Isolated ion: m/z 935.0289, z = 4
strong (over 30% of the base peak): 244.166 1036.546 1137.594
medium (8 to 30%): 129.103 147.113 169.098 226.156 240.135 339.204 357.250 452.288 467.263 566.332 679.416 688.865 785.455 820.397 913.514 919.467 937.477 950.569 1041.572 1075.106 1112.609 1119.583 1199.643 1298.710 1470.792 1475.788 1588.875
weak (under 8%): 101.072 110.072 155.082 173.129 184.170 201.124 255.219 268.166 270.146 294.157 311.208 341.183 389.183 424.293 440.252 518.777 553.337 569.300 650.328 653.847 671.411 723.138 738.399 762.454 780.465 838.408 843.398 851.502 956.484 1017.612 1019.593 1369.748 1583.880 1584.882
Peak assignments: 244.166 = y(2) | 1137.594 = b(11) | 1036.546 = b(10) | 240.135 = internal PAA | 937.477 = b(9) | 339.204 = internal PAAV | 566.332 = internal PGLAQV | 1119.583 = b(11)-H2O | 1199.643 = y(11) | 357.250 = y(3) | 169.098 = internal PA | 226.156 = y(2)-H2O | 147.113 = y(1) | 467.263 = internal PGLAQ | 1075.106 = y(21)++ | 452.288 = internal PAAVL | 1112.609 = y(10) | 129.103 = a(1) | 1298.710 = y(12) | 1588.875 = b(16) | 919.467 = b(9)-H2O | 1475.788 = b(15) | 913.514 = y(8) | 1470.792 = y(14) | 820.397 = b(8)-H2O | 688.865 = b(14)++ | 1041.572 = y(9) | 785.455 = y(7) | 569.300 = b(11)++ | 270.146 = internal TPA | 838.408 = b(8) | 173.129 = internal TV-CO | 738.399 = b(15)++ | 294.157 = b(2) | 110.072 = immonium H | 1584.882 = y(15) M+1 | 201.124 = internal TV | 1369.748 = y(13) | 341.183 = internal TPAA | 1583.880 = y(15) | 650.328 = b(6) | 518.777 = b(10)++ | 671.411 = y(6) | 268.166 = internal LPG | 101.072 = immonium Q | 155.082 = internal PG
Candidate: (carb)-IHPSTASTVVTPAAVLPGLAQVITAVSAQQNSNLIPK
Est. probability: 99%
Elemental formula: C165H278N46O52; Calculated mass: 3736.0523 Da; Precursor mass error: +9.1 ppm; Cleavages seen: 22 of 36; Taxon: Homo sapiens; Residues whose order the peaks leave open: I1-H2, P3-A6, S7-T8, P12-A14, P17-V22, S32-L34

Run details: In terms of species, the sample is from Homo sapiens. The sample: strain: U2OS; material: cells; method: Q Exactive HF; fraction: F6. Enzyme used for proteolysis: trypsin. How were the ions fragmented? By HCD.